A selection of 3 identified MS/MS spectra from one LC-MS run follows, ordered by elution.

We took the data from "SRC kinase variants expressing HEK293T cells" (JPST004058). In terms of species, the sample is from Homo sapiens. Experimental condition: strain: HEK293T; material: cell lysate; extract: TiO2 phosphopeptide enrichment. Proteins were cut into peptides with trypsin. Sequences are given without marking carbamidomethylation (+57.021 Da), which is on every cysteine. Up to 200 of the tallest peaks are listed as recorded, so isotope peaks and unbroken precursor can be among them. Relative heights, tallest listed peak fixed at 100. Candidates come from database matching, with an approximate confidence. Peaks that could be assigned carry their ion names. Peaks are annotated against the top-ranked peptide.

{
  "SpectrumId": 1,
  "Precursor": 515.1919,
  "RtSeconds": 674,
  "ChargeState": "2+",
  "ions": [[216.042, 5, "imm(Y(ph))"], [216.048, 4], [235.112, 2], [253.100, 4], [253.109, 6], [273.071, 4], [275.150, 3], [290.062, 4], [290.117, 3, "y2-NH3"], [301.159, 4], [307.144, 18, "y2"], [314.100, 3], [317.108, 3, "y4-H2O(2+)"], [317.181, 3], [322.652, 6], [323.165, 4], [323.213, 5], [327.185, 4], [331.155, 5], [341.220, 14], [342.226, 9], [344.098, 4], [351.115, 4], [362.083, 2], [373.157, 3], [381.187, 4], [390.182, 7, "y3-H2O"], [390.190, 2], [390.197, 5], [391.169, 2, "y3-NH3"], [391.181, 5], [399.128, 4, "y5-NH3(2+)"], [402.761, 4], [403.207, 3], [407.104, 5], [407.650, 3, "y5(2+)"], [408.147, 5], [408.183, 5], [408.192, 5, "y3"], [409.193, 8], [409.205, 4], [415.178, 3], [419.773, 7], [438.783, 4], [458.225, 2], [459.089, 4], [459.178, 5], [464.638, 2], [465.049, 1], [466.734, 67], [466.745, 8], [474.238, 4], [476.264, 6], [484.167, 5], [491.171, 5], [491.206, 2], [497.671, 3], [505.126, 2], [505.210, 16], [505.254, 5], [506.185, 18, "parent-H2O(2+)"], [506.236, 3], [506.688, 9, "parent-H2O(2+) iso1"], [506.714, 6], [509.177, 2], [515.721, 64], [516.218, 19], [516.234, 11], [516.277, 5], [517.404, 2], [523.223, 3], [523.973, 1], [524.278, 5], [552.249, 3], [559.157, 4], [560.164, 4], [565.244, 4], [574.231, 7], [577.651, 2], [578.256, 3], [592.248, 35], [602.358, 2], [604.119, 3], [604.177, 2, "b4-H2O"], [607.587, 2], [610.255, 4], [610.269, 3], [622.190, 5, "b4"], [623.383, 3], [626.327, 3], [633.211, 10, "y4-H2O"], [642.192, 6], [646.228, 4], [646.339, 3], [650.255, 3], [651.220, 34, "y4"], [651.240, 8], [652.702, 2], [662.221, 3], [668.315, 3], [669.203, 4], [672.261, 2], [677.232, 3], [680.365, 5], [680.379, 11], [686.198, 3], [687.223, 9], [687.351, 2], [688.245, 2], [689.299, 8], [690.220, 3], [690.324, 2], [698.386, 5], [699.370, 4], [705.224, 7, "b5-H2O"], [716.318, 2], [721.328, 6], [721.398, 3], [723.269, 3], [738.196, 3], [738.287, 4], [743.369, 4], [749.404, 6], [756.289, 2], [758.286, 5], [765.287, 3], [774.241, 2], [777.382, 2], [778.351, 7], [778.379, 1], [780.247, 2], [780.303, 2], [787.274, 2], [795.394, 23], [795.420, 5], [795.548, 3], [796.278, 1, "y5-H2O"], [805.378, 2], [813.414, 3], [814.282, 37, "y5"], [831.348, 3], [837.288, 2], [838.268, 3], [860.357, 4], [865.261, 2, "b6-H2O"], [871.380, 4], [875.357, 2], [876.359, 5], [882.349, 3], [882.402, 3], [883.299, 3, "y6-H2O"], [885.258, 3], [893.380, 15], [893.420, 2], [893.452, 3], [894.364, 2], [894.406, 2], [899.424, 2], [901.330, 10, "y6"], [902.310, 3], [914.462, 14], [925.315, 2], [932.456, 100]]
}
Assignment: QSYY(+79.97)TCK [very high]
Modifications: phosphorylation on Y4
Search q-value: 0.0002
Protein's organism: Homo sapiens

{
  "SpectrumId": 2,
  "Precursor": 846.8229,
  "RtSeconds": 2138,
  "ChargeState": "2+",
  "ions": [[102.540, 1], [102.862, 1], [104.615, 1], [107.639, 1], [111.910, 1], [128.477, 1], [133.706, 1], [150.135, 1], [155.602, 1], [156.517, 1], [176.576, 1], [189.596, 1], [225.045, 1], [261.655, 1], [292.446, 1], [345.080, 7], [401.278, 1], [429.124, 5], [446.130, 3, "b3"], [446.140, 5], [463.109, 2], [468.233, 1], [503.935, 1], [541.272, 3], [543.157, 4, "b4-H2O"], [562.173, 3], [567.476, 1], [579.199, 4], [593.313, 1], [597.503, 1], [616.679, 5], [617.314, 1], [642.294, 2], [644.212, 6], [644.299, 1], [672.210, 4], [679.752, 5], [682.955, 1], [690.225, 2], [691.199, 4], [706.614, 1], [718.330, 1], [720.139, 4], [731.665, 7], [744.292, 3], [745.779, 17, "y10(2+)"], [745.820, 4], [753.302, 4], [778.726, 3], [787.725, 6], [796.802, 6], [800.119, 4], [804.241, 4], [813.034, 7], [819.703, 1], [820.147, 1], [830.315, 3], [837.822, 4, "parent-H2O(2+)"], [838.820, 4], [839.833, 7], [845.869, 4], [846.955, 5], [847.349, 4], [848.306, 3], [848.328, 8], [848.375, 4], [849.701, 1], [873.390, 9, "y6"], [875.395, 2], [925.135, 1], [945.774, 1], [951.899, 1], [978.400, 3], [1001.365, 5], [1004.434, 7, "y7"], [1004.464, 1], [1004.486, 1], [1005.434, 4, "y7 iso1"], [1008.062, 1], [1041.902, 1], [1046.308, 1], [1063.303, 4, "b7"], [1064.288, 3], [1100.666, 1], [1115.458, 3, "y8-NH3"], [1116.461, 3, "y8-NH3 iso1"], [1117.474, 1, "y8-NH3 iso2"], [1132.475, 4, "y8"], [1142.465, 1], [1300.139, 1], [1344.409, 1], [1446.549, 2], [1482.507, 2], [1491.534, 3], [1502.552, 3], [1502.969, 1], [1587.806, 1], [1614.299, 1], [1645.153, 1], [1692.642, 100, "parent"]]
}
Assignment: TTY(+79.97)DQMY(+79.97)NDLLR [very high]
Modifications: phosphorylation on Y3 and phosphorylation on Y7
Protein's organism: Homo sapiens

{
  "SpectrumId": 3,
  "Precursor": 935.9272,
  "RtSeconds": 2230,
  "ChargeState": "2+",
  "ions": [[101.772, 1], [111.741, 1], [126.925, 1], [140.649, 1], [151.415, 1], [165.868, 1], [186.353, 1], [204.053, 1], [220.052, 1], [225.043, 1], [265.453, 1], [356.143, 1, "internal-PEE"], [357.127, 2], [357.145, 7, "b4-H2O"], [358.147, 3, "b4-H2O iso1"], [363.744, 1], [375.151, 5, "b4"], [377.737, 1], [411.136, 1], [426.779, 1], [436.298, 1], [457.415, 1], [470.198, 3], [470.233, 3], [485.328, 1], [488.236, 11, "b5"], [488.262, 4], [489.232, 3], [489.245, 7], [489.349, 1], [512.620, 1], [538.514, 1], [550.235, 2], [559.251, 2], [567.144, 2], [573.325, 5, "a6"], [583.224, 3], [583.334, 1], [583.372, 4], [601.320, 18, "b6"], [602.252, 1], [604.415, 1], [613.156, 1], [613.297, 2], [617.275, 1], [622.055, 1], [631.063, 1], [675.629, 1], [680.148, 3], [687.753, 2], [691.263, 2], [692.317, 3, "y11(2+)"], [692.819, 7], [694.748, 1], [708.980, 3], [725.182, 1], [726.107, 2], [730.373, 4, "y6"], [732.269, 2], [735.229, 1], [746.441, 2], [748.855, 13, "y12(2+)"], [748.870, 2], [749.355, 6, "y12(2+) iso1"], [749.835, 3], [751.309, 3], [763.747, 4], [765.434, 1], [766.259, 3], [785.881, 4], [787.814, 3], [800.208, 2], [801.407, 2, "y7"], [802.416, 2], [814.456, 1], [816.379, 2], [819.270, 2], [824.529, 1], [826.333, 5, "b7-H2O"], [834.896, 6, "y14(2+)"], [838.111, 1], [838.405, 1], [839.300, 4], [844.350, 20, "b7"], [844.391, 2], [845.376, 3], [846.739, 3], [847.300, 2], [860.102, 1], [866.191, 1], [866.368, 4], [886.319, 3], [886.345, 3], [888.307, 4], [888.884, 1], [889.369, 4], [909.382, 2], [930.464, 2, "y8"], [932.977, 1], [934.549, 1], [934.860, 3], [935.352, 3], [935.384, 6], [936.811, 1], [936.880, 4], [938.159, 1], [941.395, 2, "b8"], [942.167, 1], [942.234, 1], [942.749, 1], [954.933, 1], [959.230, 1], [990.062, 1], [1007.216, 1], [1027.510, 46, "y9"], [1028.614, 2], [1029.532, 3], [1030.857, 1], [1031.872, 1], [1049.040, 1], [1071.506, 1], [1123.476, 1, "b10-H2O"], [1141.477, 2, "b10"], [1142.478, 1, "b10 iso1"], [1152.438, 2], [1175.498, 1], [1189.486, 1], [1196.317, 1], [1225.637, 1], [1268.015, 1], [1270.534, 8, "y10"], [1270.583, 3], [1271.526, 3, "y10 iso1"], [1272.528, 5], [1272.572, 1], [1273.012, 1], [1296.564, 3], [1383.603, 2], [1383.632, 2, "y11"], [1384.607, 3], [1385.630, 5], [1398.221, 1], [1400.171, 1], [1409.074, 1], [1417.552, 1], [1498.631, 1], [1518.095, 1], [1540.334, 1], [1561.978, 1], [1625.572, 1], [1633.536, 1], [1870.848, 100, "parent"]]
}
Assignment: SDTAIIY(+79.97)PEAPEELSR [very high]
Modifications: phosphorylation on Y7
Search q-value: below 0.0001
Protein's organism: Homo sapiens